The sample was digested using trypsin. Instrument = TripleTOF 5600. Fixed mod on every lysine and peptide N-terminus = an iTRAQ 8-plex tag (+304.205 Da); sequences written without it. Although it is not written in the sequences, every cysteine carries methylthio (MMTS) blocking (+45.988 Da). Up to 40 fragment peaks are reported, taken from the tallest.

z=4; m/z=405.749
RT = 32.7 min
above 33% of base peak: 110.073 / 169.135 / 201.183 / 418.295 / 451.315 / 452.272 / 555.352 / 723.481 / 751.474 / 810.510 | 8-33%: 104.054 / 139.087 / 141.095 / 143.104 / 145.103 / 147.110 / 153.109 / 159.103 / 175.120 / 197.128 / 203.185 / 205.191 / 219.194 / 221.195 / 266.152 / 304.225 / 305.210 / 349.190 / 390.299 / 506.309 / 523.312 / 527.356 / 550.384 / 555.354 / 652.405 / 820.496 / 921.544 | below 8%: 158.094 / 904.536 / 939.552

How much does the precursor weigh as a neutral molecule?
The m/z less the proton mass (1.00728), all multiplied by 4, is 1618.967 Da.

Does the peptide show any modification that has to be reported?
None.

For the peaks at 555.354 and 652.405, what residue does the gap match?
The gap comes to 97.051. The residue that fits is proline (P), residue mass 97.053.

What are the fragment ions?
104.054 Imm-M
110.073 Imm-H
305.210 intact tag
390.299 a(1)
418.295 b(1)
451.315 y(1)
527.356 a(2)
550.384 y(2)
555.354 b(2)
652.405 b(3)
723.481 a(4)
751.474 b(4)
820.496 b(5)-H2O
921.544 b(6)-H2O
939.552 b(6)

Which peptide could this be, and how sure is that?
IHPVSTMVK [confident]

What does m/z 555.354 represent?
The signal at m/z 555.354 corresponds to b(2), namely the first 2 residues (IH), charge 1+.